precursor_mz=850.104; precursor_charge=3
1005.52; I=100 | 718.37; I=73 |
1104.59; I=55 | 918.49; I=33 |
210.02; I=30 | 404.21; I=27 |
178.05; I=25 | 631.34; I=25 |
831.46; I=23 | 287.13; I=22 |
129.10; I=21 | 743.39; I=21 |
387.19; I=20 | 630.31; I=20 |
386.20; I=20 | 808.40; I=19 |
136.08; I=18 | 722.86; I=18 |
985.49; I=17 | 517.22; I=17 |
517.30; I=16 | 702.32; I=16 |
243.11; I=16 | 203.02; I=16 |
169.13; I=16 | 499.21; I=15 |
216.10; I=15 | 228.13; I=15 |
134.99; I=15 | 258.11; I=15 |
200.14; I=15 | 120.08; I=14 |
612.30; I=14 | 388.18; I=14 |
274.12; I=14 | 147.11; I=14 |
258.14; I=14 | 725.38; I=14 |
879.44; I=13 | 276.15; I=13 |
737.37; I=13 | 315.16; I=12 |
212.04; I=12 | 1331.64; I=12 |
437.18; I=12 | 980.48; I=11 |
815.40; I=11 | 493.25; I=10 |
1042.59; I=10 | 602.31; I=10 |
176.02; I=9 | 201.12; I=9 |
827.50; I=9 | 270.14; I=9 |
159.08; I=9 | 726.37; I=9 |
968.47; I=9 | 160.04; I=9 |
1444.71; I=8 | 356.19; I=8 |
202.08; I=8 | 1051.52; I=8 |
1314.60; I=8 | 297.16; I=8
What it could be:
- TGQTELLNQMTNIVSSISNIQEK	secure, 99%
Mods: none
Elemental formula: C106H182N30O40S
Calculated mass: 2547.2850 Da
Intensity explained: 69%
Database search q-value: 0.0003
Taxon: Mus musculus
Stretches of unproven order: T1-G2, N8-Q9, M10-N12
Peak assignments:
1005.52; I=100 y9+ | 718.37; I=73 y6+ |
1104.59; I=55 y10+ | 918.49; I=33 y8+ |
210.02; I=30 none | 404.21; I=27 y3+ |
178.05; I=25 none | 631.34; I=25 y5+ |
831.46; I=23 y7+ | 287.13; I=22 b3+ |
129.10; I=21 y1-H2O+ | 743.39; I=21 b7+ |
387.19; I=20 y3-NH3+ | 630.31; I=20 b6+ |
386.20; I=20 y3-H2O+ | 808.40; I=19 none |
136.08; I=18 none | 722.86; I=18 none |
985.49; I=17 b9+ | 517.22; I=17 b5+ |
517.30; I=16 y4+ | 702.32; I=16 none |
243.11; I=16 internal NQ | 203.02; I=16 none |
169.13; I=16 none | 499.21; I=15 b5-H2O+ |
216.10; I=15 internal TN | 228.13; I=15 internal LN |
134.99; I=15 none | 258.11; I=15 internal QE |
200.14; I=15 internal LN-CO | 120.08; I=14 none |
612.30; I=14 b6-H2O+ | 388.18; I=14 b4+ |
274.12; I=14 none | 147.11; I=14 y1+ |
258.14; I=14 y2-H2O+ | 725.38; I=14 b7-H2O+ |
879.44; I=13 none | 276.15; I=13 y2+ |
737.37; I=13 none | 315.16; I=12 internal ISN |
212.04; I=12 none | 1331.64; I=12 b12+ |
437.18; I=12 none | 980.48; I=11 none |
815.40; I=11 none | 493.25; I=10 none |
1042.59; I=10 none | 602.31; I=10 a6+ |
176.02; I=9 none | 201.12; I=9 internal SI |
827.50; I=9 none | 270.14; I=9 none |
159.08; I=9 b2+ | 726.37; I=9 b7-NH3+ |
968.47; I=9 b9-NH3+ | 160.04; I=9 none |
1444.71; I=8 b13+ | 356.19; I=8 internal LNQ |
202.08; I=8 internal SN | 1051.52; I=8 none |
1314.60; I=8 b12-NH3+ | 297.16; I=8 none
Probable second peptide in the scan: LC(+57.02)YVALDFEQEMATAASSSSLEK, charge 3, m/z 850.73; its peaks: b2+ (274.12), b3+ (437.18), y7+ (737.37), y8+ (808.40), y9+ (879.44), y10+ (980.48), y11+ (1051.52)

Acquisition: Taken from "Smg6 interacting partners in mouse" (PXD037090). The sample was taken from Mus musculus. Recorded for this sample: material: testis lysate; treatment: immunoprecipitation with anti-SMG7. The enzyme used for digestion was trypsin. Recorded with HCD fragmentation (instrument: LTQ Orbitrap Elite).